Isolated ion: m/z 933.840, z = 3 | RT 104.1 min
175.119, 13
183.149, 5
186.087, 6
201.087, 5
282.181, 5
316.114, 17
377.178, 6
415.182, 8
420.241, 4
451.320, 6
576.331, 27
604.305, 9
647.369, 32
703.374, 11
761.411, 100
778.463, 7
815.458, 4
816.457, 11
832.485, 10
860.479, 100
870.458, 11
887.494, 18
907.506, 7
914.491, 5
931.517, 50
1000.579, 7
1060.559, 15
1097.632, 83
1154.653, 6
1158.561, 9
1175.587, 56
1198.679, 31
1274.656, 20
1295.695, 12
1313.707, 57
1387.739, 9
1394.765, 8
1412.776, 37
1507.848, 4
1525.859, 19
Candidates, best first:
  (+304.21)-DGVANVAEDVLVDTPIALVQVSDR (99%)
Share of listed intensity explained: 94%
Bond coverage: 20 of 23
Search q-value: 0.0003
From protein: Protocadherin 7 (Pcdh7, A0A8I6AB03)
Protein positions: 427-450
Protein's organism: Rattus norvegicus
Observed mass: 2798.498 Da
Order not shown by the fragments: G2-V3, Q20-V21, S22-D23
Peak assignments:
175.119, 13 y1
183.149, 5 unknown
186.087, 6 int(AN)
201.087, 5 int(AE)
282.181, 5 int(PIA)
316.114, 17 int(AED)
377.178, 6 y3
415.182, 8 int(VAED)
420.241, 4 b1
451.320, 6 unknown
576.331, 27 b3
604.305, 9 y5
647.369, 32 b4
703.374, 11 y6
761.411, 100 b5
778.463, 7 unknown
815.458, 4 unknown
816.457, 11 y7
832.485, 10 a6
860.479, 100 b6
870.458, 11 unknown
887.494, 18 y8
907.506, 7 unknown
914.491, 5 b7-NH3
931.517, 50 b7
1000.579, 7 y9
1060.559, 15 b8
1097.632, 83 y10
1154.653, 6 unknown
1158.561, 9 b9-NH3
1175.587, 56 b9
1198.679, 31 y11
1274.656, 20 b10
1295.695, 12 y12-H2O
1313.707, 57 y12
1387.739, 9 b11
1394.765, 8 y13-H2O
1412.776, 37 y13
1507.848, 4 y14-H2O
1525.859, 19 y14

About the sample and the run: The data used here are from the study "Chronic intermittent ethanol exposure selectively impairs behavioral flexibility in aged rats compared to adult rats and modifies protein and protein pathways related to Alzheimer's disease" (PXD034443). The sample derives from Rattus norvegicus. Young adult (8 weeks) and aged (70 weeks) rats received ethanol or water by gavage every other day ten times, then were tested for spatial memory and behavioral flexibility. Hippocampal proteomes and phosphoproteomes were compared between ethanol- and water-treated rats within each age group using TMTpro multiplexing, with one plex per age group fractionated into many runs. Conditions of this sample: material: hippocampus; time: young adult (8 weeks old at start); tmt mix: ethanol gavage and water gavage rats; fraction: 18. Digestion: trypsin. Tandem mass spectra were obtained on Q Exactive HF.